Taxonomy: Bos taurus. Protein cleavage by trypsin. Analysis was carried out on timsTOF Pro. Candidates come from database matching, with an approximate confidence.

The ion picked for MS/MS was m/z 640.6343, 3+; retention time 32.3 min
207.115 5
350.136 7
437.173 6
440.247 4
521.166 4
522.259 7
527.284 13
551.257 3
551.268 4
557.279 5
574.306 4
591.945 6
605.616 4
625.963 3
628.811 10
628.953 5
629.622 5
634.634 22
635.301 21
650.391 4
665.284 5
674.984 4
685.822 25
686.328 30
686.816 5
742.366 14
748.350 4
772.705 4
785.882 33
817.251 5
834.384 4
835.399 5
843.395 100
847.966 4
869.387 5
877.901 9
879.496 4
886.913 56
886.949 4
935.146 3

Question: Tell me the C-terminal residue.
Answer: K, lysine.

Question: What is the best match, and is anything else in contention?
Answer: FSDSLDSN(+0.98)SSTQFEVKK
Confidence in the match: strong, 95%

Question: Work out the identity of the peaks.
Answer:
843.395 y15++
886.913 y16++
785.882 y14++
686.328 y12++ 13C
685.822 y12++
634.634 precursor-H2O+++
742.366 y13++
527.284 y9++
877.901 y16-H2O++
350.136 b3
437.173 b4
207.115 a2
665.284 b6
650.391 y5
440.247 y7++
879.496 y7
834.384 y15-H2O++

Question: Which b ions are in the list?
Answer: b3, b4 and b6.